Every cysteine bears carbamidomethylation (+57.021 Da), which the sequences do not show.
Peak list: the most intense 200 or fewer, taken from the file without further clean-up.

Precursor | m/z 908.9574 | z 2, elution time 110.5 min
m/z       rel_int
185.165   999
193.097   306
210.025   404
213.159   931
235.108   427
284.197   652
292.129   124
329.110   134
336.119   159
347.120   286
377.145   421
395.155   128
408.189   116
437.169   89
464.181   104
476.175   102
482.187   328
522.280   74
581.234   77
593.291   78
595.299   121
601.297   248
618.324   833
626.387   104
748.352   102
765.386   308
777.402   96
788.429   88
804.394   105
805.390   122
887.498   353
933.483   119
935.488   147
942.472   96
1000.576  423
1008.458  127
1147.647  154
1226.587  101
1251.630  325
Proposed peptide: LVAVKDFNLFSSDGYAA - highly likely, 90%
PTMs: none
Precursor error: -2.2 ppm
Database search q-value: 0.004
Termini: one end was not made by the enzyme
Annotation: {"185.165": "a2", "213.159": "b2", "284.197": "b3", "292.129": "internal-GYA", "336.119": "internal-DGY", "347.120": "internal-SSDG", "377.145": "internal-DFN", "437.169": "internal-FSSD", "626.387": "b6", "887.498": "b8", "1000.576": "b9", "1147.647": "b10"}

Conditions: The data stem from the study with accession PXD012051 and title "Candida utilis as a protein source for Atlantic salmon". Organism of origin: Salmo salar. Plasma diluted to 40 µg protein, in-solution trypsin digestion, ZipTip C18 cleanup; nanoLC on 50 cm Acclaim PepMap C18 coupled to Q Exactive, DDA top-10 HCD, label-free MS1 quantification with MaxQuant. Sample details: material: blood plasma. enzyme=trypsin. Data were collected on Q Exactive.